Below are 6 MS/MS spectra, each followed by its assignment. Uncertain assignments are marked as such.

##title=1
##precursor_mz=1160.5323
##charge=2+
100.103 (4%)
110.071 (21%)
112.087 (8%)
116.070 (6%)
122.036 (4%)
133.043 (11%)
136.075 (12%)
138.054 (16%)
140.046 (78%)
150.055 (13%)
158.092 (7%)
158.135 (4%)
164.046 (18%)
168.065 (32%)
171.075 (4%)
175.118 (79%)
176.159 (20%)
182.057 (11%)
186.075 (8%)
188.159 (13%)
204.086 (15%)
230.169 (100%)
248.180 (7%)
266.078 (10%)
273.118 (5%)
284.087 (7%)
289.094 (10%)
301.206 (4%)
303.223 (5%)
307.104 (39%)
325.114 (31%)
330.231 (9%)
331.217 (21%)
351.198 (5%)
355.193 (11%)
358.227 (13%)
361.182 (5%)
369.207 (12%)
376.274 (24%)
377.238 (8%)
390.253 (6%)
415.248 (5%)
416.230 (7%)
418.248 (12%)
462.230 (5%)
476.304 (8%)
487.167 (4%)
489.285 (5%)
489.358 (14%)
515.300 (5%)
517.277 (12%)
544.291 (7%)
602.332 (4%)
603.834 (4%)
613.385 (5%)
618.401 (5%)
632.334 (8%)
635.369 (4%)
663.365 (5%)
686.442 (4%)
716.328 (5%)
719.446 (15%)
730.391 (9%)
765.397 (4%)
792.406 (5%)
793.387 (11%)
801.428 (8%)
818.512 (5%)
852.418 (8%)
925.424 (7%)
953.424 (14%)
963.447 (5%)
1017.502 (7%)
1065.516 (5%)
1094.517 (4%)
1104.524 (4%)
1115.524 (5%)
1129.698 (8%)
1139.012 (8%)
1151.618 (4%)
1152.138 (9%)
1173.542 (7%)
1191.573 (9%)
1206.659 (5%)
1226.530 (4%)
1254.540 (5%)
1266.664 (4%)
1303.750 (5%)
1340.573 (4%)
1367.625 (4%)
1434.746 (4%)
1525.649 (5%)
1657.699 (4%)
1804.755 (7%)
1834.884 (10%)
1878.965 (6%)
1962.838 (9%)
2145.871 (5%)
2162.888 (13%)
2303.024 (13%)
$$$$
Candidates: unidentified
Neutral mass: 2319.050 Da

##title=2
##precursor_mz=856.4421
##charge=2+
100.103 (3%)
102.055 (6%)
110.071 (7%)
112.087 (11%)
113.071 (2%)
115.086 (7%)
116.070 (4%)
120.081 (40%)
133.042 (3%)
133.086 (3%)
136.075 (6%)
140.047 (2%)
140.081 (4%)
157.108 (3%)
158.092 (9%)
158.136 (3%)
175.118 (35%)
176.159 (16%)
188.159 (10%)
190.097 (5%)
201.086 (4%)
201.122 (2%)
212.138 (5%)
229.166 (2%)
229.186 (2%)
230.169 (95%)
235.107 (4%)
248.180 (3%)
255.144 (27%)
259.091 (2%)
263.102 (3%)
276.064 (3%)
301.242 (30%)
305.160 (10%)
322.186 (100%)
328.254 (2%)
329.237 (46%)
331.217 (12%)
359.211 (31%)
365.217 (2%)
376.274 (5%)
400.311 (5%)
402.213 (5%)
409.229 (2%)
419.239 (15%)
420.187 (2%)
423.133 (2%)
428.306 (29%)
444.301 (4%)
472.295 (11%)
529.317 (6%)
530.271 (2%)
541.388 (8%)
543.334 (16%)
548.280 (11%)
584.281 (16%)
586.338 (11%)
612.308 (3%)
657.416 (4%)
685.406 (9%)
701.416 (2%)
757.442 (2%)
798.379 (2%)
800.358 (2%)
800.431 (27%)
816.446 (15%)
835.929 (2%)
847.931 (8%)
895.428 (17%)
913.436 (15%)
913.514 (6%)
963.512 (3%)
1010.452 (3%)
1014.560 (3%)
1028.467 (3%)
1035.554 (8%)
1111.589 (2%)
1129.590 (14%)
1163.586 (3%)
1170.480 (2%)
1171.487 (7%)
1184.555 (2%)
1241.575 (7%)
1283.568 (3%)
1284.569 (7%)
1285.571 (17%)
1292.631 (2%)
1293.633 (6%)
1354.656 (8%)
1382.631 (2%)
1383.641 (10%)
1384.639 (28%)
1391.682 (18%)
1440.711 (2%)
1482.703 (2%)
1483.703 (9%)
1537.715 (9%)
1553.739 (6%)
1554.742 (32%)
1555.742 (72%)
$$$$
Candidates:
1. (tmt)-VVLC(cam)DFAEEFPR as its M+1 isotope - low
2. (tmt)-VVIC(cam)DFAEEFPR as its M+1 isotope - low
Mass alone cannot separate the I and L versions.
Neutral mass: 1710.870 Da (M+1 peak)
Peak assignments for the leading candidate:
E immonium	102.055
R-NH3 immonium	112.087
F immonium	120.081
C(cam) immonium	133.042
y1-H2O	157.108
y1-NH3	158.092
y1	175.118
tag ion	230.169
y2-NH3	255.144
a1	301.242
b1	329.237
a2	400.311
y3-NH3	402.213
y3	419.239
int C(cam)DF	423.133
b2	428.306
y4-H2O	530.271
b3	541.388
y4	548.280
b4	701.416
b5	816.446
y7	895.428
b6	963.512
y8	1010.452
b8	1163.586
y9	1170.480
y9 isotope	1171.487
y10	1283.568
y10 isotope	1284.569
b9	1292.631
b9 isotope	1293.633
y11	1382.631
y11 isotope	1383.641

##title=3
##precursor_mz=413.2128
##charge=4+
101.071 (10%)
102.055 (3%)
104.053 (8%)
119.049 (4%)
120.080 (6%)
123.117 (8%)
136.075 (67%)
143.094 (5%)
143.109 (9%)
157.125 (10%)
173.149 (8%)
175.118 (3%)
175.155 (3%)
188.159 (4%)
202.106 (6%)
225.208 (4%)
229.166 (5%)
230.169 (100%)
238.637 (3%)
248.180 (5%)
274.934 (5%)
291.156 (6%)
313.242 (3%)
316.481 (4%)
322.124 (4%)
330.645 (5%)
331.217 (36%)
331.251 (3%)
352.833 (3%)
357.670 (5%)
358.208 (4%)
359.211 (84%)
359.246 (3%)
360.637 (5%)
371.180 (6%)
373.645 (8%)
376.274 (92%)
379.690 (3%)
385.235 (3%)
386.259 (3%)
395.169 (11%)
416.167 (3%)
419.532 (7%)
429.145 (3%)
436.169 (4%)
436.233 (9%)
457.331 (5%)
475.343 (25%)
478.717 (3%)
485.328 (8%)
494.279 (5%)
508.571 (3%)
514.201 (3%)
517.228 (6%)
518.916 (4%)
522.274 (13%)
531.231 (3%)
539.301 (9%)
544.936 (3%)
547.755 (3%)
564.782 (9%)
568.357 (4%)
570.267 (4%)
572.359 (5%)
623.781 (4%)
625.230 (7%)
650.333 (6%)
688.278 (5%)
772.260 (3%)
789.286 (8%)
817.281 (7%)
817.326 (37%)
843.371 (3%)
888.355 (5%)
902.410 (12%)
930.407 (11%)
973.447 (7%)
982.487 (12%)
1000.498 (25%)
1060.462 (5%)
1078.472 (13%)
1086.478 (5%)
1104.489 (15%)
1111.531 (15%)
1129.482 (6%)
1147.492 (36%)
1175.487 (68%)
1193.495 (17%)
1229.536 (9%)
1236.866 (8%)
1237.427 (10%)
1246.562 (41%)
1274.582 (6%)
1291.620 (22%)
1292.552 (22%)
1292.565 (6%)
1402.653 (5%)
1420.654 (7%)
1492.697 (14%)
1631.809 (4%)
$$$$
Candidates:
1. (tmt)-EYQELMNVK(tmt) + a calcium ion in place of two protons (+37.947 Da) (site open) - high
Neutral mass: 1648.822 Da
Peak assignments:
Q immonium	101.071
E immonium	102.055
M immonium	104.053
Y immonium	136.075
tag ion	230.169
a1	331.217
b1	359.211
y1-NH3	359.246
y1	376.274
y2-H2O	457.331
y2	475.343
a2	494.279
b2	522.274
y7++	564.782
y3-NH3	572.359
b3	650.333
b4	817.326
a5	902.410
b5	930.407
y6-H2O	982.487
y6	1000.498
y7-NH3	1111.531
a7	1147.492
b7	1175.487
y8	1291.620

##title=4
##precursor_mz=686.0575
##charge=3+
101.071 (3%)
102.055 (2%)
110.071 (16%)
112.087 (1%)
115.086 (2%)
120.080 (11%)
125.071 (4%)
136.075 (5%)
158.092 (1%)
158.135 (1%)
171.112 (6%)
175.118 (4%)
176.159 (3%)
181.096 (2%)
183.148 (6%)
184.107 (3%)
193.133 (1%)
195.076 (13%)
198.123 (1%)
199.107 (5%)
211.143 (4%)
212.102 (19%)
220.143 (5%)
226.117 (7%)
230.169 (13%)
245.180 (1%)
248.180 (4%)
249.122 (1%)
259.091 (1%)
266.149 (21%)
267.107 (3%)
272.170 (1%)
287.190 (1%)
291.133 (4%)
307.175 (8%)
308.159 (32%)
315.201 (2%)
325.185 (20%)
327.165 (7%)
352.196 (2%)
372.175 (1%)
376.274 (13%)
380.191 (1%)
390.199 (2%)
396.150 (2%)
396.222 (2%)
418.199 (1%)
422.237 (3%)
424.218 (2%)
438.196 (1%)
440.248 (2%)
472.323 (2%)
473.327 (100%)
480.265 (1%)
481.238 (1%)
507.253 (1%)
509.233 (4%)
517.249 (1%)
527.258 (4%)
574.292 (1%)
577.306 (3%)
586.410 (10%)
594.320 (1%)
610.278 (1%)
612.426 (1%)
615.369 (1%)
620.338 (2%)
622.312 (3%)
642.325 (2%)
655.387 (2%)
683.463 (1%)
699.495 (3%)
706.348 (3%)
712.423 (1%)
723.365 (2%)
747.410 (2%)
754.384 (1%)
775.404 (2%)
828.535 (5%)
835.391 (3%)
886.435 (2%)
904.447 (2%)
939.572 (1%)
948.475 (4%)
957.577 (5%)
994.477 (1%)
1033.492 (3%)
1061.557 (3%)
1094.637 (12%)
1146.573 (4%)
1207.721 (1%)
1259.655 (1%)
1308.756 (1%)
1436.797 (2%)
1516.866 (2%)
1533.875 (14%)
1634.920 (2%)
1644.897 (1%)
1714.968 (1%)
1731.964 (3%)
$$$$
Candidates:
1. NPLPTPQTLHEELIPK(tmt) - very high
Theoretical neutral mass: 2055.1567 Da
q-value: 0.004
Neutral mass: 2055.151 Da
Residues the ladder does not order: N1-P2
Peak assignments:
Q immonium	101.071
E immonium	102.055
H immonium	110.071
int PT-CO	171.112
int PT-H2O	181.096
int PL-CO	183.148
a2	184.107
b2-NH3	195.076
int PQ-CO	198.123
int PT	199.107
int PL	211.143
b2	212.102
int PQ	226.117
tag ion	230.169
int EE	259.091
int HE	267.107
b3-H2O	307.175
b3-NH3	308.159
b3	325.185
int TPQ	327.165
int TLH	352.196
int EEL	372.175
y1	376.274
int LHE	380.191
int HEE	396.150
b4	422.237
int PTPQ	424.218
int PQTL	440.248
y2	473.327
int TLHE	481.238
int LHEE	509.233
int PQTLH	577.306
y3	586.410
b6	620.338
y4	699.495
int PQTLHE	706.348
y5	828.535
y6-H2O	939.572
y6	957.577
y7	1094.637
y8	1207.721
y9	1308.756
y11	1533.875
y12	1634.920
y13	1731.964

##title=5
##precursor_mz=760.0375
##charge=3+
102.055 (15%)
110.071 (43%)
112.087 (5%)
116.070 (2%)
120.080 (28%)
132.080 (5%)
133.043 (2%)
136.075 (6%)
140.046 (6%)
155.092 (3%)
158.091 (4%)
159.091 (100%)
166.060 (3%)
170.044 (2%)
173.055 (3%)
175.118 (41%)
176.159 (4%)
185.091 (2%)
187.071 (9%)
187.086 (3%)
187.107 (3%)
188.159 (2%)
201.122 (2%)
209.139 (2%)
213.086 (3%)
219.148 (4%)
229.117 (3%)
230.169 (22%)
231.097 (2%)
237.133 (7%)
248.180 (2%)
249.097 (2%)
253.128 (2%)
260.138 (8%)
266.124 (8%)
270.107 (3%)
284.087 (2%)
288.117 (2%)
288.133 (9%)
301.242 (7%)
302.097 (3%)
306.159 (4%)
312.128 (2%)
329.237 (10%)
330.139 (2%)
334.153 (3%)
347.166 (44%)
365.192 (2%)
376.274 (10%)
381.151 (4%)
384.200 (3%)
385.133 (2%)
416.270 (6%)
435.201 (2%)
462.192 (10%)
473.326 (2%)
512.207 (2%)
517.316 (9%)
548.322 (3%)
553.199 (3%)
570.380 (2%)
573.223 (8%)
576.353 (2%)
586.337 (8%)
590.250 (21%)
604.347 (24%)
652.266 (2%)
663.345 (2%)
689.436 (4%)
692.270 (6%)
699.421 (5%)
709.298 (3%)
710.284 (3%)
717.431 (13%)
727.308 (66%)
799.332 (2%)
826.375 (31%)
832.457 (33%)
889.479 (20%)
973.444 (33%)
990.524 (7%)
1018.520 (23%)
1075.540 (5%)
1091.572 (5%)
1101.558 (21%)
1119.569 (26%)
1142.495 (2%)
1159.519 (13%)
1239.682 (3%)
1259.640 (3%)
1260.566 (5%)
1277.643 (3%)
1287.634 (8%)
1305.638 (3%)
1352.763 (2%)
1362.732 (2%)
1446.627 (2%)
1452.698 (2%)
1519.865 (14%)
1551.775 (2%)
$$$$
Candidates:
1. (tmt)-VSTSLDGETWFVHQN(deam)GDR - very high
Theoretical neutral mass: 2277.0865 Da
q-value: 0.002
Neutral mass: 2277.091 Da
Residues the ladder does not order: G16-D17
Peak assignments:
E immonium	102.055
H immonium	110.071
R-NH3 immonium	112.087
F immonium	120.080
y1-NH3	158.091
W immonium	159.091
int DG	173.055
y1	175.118
int GE	187.071
int SL	201.122
int VH-CO	209.139
int ET-H2O	213.086
int LD	229.117
tag ion	230.169
int ET	231.097
int VH	237.133
int TW-CO	260.138
int HQ	266.124
int GET-H2O	270.107
int DGE-H2O	284.087
int GET	288.117
int TW	288.133
a1	301.242
int DGE	302.097
int WF-CO	306.159
b1	329.237
y3-NH3	330.139
int WF	334.153
y3	347.166
int VHQ	365.192
int HQN(deam)	381.151
int FVH	384.200
b2	416.270
int TWF	435.201
y4	462.192
b3	517.316
y5-NH3	573.223
a4	576.353
b4-H2O	586.337
y5	590.250
b4	604.347
a5	689.436
b5-H2O	699.421
y6-H2O	709.298
y6-NH3	710.284
b5	717.431
y6	727.308
y7	826.375
b6	832.457
b7	889.479
y8	973.444
a8	990.524
b8	1018.520
a9	1091.572
b9-H2O	1101.558
b9	1119.569
y9-NH3	1142.495
y9	1159.519
y10	1260.566
a10	1277.643
b10-H2O	1287.634
b10	1305.638
y12	1446.627
b12	1551.775

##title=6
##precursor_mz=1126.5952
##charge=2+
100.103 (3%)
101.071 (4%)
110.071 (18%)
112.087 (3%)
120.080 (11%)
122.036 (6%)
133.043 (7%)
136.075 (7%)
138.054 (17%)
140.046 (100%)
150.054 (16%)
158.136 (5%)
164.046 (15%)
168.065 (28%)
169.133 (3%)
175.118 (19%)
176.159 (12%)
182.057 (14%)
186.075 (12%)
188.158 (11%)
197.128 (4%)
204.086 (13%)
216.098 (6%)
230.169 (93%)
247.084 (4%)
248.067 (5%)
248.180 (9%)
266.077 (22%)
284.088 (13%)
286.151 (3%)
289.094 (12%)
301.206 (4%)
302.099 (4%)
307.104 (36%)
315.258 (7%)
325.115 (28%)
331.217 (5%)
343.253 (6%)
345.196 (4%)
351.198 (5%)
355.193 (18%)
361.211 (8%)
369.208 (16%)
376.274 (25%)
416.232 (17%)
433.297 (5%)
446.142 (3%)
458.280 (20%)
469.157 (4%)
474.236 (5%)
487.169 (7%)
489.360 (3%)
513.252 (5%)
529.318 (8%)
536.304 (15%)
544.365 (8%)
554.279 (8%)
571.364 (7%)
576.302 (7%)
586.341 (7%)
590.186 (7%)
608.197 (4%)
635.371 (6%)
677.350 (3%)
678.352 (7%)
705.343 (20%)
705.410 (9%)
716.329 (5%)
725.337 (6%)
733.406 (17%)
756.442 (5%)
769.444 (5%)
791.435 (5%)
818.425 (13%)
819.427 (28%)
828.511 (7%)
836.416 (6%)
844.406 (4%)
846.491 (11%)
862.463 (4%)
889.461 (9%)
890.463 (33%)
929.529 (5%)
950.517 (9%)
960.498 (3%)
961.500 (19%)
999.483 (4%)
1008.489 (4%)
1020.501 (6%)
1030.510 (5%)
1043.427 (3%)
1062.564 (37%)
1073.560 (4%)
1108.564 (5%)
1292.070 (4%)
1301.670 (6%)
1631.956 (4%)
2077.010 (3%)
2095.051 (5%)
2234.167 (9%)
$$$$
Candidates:
1. (tmt)-IDLANTSEIDSVEVC(cam)K(tmt) as its M+1 isotope - high
Theoretical neutral mass: 2250.1819 Da
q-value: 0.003
Neutral mass: 2251.176 Da (M+1 peak)
Residues the ladder does not order: A4-N5, T6-E8, I9-D10, S11-E13
Peak assignments:
C(cam) immonium	133.043
tag ion	230.169
a1	315.258
b1	343.253
y1	376.274
b2	458.280
y2	536.304
b3	571.364
y3	635.371
b5	756.442
y6	950.517
b8	1073.560
b10	1301.670

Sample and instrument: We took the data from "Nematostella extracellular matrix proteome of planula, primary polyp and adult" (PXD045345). Species of origin: Nematostella vectensis. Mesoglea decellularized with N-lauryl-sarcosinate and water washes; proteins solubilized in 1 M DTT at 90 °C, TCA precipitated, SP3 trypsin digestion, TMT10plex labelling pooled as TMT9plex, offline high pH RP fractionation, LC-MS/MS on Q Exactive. The digesting enzyme was trypsin. Instrument = Q Exactive.